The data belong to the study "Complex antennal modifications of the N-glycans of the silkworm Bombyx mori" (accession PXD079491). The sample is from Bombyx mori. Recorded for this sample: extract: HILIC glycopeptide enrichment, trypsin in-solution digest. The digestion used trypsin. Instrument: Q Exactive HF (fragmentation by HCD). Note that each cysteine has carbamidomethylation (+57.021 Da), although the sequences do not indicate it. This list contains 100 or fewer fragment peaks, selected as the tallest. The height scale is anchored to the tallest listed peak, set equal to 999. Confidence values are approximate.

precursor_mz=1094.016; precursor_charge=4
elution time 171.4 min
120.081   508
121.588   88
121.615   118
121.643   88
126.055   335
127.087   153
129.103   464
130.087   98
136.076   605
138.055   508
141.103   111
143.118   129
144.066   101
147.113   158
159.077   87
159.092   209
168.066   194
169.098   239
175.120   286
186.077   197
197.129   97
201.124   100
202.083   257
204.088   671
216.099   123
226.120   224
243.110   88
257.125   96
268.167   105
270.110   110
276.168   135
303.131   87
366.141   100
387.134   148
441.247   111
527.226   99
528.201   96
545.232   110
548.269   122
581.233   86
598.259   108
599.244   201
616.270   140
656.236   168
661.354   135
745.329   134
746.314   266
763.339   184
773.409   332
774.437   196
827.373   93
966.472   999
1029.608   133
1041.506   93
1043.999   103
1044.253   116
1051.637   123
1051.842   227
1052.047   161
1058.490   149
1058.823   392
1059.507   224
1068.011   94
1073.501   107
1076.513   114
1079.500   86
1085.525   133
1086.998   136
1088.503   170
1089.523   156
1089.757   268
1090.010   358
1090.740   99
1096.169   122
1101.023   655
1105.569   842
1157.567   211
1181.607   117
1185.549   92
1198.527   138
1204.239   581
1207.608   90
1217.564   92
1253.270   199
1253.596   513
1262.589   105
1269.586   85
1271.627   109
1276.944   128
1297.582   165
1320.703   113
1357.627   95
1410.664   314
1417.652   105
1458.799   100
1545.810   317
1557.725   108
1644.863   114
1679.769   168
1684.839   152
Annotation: [(175.12, "y1 +R"), (276.17, "y2 +T"), (1105.57, "y9"), (1320.70, "y11 +SK"), (1545.81, "y13 +PQ"), (773.41, "y13++"), (966.47, "y16++ +PCE"), (1101.02, "y19++ +PGD"), (1157.57, "y20++ +L"), (1204.24, "y30+++"), (1253.27, "y31+++ +F"), (1276.94, "y32+++ +A"), (202.08, "b2 +SN"), (303.13, "b3 +T"), (545.23, "b6 +GGQ"), (616.27, "b7 +A"), (763.34, "b8 +F"), (1087.00, "b19++"), (527.23, "b6-H2O"), (528.20, "b6-NH3"), (598.26, "b7-H2O"), (599.24, "b7-NH3"), (745.33, "b8-H2O"), (746.31, "b8-NH3"), (1089.52, "prec-H2O++++"), (1089.76, "prec-NH3++++"), (159.08, "int. TG"), (216.10, "int. NT"), (226.12, "int. PQ"), (243.11, "int. GGQ"), (257.13, "int. GQA"), (268.17, "int. LPG"), (270.11, "int. PGD"), (387.13, "int. PCE"), (441.25, "int. PQSK"), (656.24, "int. PGDPCE"), (120.08, "F immonium"), (136.08, "Y immonium"), (159.09, "W immonium"), (1090.01, "prec-NH3++++ 13C"), (1253.60, "y31+++ 13C")]
Assignment: SNTGGQAFPQCVFDHWQVLPGDPCEPQSKPYNVVQETR
P(correct): 90%
Chemical formula: C191H282N54O61S2
Share of listed intensity explained: 53%
Cleavages seen: 13 of 37
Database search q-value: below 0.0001
Neutral mass: 4372.035 Da